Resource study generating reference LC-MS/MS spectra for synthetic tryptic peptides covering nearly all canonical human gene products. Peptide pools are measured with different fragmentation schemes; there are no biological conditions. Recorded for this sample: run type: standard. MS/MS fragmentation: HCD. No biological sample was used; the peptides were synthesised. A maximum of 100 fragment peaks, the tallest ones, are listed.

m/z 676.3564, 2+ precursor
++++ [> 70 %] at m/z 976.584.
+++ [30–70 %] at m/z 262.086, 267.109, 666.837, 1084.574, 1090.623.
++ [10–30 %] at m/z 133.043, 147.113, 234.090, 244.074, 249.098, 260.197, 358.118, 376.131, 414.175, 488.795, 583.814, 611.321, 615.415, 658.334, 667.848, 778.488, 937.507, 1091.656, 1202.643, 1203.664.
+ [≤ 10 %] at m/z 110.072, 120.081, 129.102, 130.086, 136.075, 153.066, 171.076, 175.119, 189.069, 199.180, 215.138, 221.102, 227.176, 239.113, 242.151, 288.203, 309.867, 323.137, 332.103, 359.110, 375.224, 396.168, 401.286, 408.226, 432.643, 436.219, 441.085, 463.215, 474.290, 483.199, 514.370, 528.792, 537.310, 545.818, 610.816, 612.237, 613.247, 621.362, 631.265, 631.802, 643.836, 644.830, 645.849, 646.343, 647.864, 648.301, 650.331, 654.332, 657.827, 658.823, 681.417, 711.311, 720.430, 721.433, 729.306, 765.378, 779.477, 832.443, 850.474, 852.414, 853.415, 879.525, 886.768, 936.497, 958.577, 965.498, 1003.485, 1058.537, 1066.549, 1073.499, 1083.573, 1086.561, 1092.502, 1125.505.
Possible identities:
1) C[+57.0215]TNPTYTLIIR, 99%
Mods: carbamidomethylation on C1; Molecular formula: C59H98N16O18S; Theoretical neutral mass: 1350.6966 Da; Intensity explained: 39%; Cleavages seen: 9 of 10; Order taken from the database: C1-T2
Annotated peaks:
175.119: y1+ +R
288.203: y2+ +I
401.286: y3+ +I
514.370: y4+ +L
615.415: y5+ +T
778.488: y6+ +Y
879.525: y7+ +T
976.584: y8+ +P
488.795: y8++
1090.623: y9+ +N
545.818: y9++
262.086: b2+ +C[+57.0215]T
376.131: b3+ +N
958.577: y8-H2O+
537.310: y9-NH3++
244.074: b2-H2O+
358.118: b3-H2O+
133.043: a1+
234.090: a2+
667.848: precursor-NH3++
463.215: int PTYT
136.075: imm. Y
Likely also present: EHFSEVFVDLK [z=2] - y1+ 147.113, y2+ 260.197, b2+ 267.109, y3+ 375.224, b3+ 414.175, y4+ 474.290, y5+ 621.362, y6+ 720.430, y8+ 936.497, y9+ 1083.573